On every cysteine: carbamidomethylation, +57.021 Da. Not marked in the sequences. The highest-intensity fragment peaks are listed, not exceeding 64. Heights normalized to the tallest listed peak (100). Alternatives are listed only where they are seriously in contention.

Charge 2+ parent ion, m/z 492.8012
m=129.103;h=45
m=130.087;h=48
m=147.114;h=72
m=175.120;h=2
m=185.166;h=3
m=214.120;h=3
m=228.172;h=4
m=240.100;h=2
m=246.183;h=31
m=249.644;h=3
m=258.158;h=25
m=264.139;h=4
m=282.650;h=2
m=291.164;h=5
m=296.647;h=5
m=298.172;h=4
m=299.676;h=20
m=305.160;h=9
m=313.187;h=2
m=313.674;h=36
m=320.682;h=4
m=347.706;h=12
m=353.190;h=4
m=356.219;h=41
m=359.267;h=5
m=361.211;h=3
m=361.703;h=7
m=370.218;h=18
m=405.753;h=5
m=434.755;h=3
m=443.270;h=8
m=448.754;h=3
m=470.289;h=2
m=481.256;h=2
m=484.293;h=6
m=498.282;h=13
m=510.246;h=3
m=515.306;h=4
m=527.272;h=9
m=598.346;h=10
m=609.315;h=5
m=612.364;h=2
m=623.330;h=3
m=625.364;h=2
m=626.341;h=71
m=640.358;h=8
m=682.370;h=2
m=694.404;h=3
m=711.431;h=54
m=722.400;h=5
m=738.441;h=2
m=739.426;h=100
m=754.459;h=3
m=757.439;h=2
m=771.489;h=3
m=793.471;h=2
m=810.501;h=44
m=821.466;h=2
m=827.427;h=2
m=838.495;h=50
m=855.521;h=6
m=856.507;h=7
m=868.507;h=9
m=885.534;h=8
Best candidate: VNRQQLVK (confidence 99%)
Chemical formula: C42H77N15O12
Calculated monoisotopic mass: 983.5876 Da
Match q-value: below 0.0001
Order taken from the database: none
Matched peaks:
m=129.103;h=45 = y1-H2O
m=130.087;h=48 = y1-NH3
m=147.114;h=72 = y1
m=175.120;h=2 = ?
m=185.166;h=3 = ?
m=214.120;h=3 = b2
m=228.172;h=4 = y2-H2O
m=240.100;h=2 = ?
m=246.183;h=31 = y2
m=249.644;h=3 = b4(2+)
m=258.158;h=25 = ?
m=264.139;h=4 = ?
m=282.650;h=2 = ?
m=291.164;h=5 = ?
m=296.647;h=5 = ?
m=298.172;h=4 = ?
m=299.676;h=20 = ?
m=305.160;h=9 = b5-NH3(2+)
m=313.187;h=2 = ?
m=313.674;h=36 = b5(2+)
m=320.682;h=4 = ?
m=347.706;h=12 = ?
m=353.190;h=4 = ?
m=356.219;h=41 = ?
m=359.267;h=5 = y3
m=361.211;h=3 = b6-H2O(2+)
m=361.703;h=7 = b6-NH3(2+)
m=370.218;h=18 = b3
m=405.753;h=5 = ?
m=434.755;h=3 = y7-NH3(2+)
m=443.270;h=8 = y7(2+)
m=448.754;h=3 = ?
m=470.289;h=2 = a4
m=481.256;h=2 = b4-NH3
m=484.293;h=6 = precursor-NH3(2+)
m=498.282;h=13 = b4
m=510.246;h=3 = ?
m=515.306;h=4 = ?
m=527.272;h=9 = int(NRQQ)
m=598.346;h=10 = a5
m=609.315;h=5 = b5-NH3
m=612.364;h=2 = ?
m=623.330;h=3 = ?
m=625.364;h=2 = ?
m=626.341;h=71 = b5
m=640.358;h=8 = ?
m=682.370;h=2 = ?
m=694.404;h=3 = ?
m=711.431;h=54 = a6
m=722.400;h=5 = b6-NH3
m=738.441;h=2 = ?
m=739.426;h=100 = b6
m=754.459;h=3 = y6-NH3
m=757.439;h=2 = ?
m=771.489;h=3 = y6
m=793.471;h=2 = ?
m=810.501;h=44 = a7
m=821.466;h=2 = b7-NH3
m=827.427;h=2 = ?
m=838.495;h=50 = b7
m=855.521;h=6 = ?
m=856.507;h=7 = ?
m=868.507;h=9 = y7-NH3
m=885.534;h=8 = y7

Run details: The proteins underwent trypsin digestion. Data were collected with HCD fragmentation on Orbitrap Exploris 480.